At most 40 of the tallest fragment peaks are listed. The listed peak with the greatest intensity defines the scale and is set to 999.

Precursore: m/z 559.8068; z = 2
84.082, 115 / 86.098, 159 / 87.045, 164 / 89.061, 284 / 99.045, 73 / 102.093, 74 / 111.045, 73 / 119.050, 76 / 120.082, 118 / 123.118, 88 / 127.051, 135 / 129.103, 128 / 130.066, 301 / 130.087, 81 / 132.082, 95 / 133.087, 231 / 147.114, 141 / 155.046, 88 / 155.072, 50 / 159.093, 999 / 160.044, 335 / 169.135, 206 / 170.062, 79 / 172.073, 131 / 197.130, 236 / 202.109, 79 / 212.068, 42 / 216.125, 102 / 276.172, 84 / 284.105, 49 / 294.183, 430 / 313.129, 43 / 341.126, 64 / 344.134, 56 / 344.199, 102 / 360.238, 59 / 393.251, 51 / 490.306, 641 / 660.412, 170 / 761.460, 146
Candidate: GNWTGIPVFK (0.99)
Theoretical neutral mass: 1117.5920 Da; Error: +6.3 ppm; Intensity explained: 62%; Cleavages seen: 7 of 9; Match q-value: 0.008; Species: Mycolicibacterium smegmatis; Measured neutral mass: 1117.599 Da; Cleavage: one end was not made by the enzyme; Residues whose order the peaks leave open: G1-N2, G5-I6
Fragment assignments:
immonium K-NH3: 84.08
immonium L/I: 86.10
immonium F: 120.08
y1-H2O: 129.10
y1-NH3: 130.09
y1: 147.11
b2-NH3: 155.05
immonium W: 159.09
internal PV-CO: 169.14
b2: 172.07
internal PV: 197.13
y2-H2O: 276.17
y2: 294.18
b3-NH3: 341.13
internal PVF: 344.20
y3: 393.25
y4: 490.31
y6: 660.41
y7: 761.46

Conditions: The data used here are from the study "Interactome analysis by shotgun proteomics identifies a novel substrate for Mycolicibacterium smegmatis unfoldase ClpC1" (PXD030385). The sample was prepared from Mycolicibacterium smegmatis MC2 155. Digestion protease: trypsin. The instrument was Q Exactive.